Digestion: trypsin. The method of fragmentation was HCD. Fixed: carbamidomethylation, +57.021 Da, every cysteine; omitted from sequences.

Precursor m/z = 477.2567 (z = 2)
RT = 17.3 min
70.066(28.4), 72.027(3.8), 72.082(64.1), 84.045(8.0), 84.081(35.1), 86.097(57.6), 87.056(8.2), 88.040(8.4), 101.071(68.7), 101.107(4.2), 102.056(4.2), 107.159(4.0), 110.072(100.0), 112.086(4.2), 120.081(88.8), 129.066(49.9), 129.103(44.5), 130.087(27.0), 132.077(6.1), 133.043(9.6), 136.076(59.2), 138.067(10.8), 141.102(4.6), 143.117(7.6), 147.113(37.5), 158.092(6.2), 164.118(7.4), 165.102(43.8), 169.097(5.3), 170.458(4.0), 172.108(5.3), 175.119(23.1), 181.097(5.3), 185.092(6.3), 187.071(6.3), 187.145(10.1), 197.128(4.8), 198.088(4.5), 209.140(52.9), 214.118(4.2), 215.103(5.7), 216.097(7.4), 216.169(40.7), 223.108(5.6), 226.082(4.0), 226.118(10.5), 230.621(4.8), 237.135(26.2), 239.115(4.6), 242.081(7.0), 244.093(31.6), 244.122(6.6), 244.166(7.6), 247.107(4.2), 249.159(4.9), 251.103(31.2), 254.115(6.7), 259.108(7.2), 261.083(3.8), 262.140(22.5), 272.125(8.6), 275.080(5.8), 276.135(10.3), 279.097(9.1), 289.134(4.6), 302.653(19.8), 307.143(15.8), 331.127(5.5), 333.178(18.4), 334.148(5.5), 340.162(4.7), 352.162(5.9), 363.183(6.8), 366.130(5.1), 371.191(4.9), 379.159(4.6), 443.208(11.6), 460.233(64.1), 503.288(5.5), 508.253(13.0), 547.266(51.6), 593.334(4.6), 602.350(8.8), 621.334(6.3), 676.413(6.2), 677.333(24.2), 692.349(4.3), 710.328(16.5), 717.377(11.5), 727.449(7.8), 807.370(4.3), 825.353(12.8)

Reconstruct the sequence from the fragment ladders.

The neutral mass is 952.499 Da for the 2+ precursor at m/z 477.2567.

Series: y; read from: C-terminus; start: water plus a proton (19.018):
y1 147.113: +128.095 = K
y2 262.140: +115.027 = D
y3 333.178: +71.038 = A
y5 503.288: +170.110 = possibly A + V, or G + L/I
y6 602.350: +99.062 = V
y7 717.377: +115.027 = D
Between the last y ion and the whole peptide (MH+): 236.13 = possibly H + V

The b ladder begins at 1.007 (a proton) and is read from the N-terminus:
b2 237.135: +236.128 = possibly H + V
b3 352.162: +115.027 = D
b 508.253: +156.091 = possibly R, or G + V
b 621.334: +113.081 = L/I
Delta mass, final b ion to full peptide (MH+ minus water): 314.16 = possibly K + W

Joining the ladders at b 508.253 and y 503.288: 57.03 = G

Putting the steps together: <gap 236.128>DVGLADK. This is not a full sequence. L = Leu or Ile.

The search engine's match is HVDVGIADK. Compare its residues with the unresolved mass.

236.128 = HV (calculated 236.127)
Peptide mass: 952.498 Da (calculated).

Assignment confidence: confident
Peak labels:
110.072,H immonium
72.082,V immonium
86.097,L/I immonium
209.140,a2
129.103,y1-H2O
147.113,y1
84.081,K-NH3 immonium
130.087,y1-NH3
237.135,b2
262.140,y2
333.178,y3
508.253,b5
717.377,y7
226.118,b4²⁺
602.350,y6
272.125,internal-DVG
88.040,D immonium
621.334,b6
352.162,b3
503.288,y5
334.148,b3-H2O
371.191,internal-VDVG
101.107,K immonium
Likely interfering peptide: GADYSPGMR (2+), giving b2 129.066, y1 175.119, b3 244.093, y3 363.183, y4 460.233, y5 547.266, y6 710.328, y7 825.353